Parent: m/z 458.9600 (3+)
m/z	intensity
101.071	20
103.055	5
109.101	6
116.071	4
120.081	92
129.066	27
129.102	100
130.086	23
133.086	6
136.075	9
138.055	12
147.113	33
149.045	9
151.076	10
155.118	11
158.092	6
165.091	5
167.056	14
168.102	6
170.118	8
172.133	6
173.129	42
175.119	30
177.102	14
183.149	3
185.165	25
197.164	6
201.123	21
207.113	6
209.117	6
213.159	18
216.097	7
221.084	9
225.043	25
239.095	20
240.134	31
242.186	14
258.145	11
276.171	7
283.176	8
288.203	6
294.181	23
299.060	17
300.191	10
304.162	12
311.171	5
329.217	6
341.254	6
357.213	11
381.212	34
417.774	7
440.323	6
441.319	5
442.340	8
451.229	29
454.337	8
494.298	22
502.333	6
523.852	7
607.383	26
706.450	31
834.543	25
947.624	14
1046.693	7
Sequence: AGSIVLKVLISFK
Match confidence: 0.99
Elemental formula: C66H115N15O16
Theoretical neutral mass: 1373.8646 Da
Mass error: -4.7 ppm
Intensity explained: 57%
Matched peaks: a2 at 101.07, F immonium at 120.08, b2 at 129.07, y1-H2O at 129.10, y1-NH3 at 130.09, y1 at 147.11, b3 at 216.10, internal-GSI-H2O at 240.13, internal-GSI at 258.15, y2-H2O at 276.17, y2 at 294.18, internal-SIV at 300.19, b4-H2O at 311.17, internal-VLK at 341.25, internal-GSIV at 357.21, y3 at 381.21, y7 2+ at 417.77, internal-VLKV at 440.32, internal-IVLK at 454.34, y4 at 494.30, y9 2+ at 523.85, y5 at 607.38, y6 at 706.45, y7 at 834.54, y8 at 947.62, y9 at 1046.69

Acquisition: The sample comes from Homo sapiens. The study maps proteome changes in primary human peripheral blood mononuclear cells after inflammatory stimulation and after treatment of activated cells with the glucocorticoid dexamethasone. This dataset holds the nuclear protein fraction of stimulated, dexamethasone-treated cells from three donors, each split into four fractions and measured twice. Conditions of this sample: material: peripheral blood mononuclear cells; treatment: inflammatory stimulation plus dexamethasone; extract: nuclear proteins; method: Q Exactive LC-MS/MS. Protease used: trypsin. Fragmentation technique: HCD.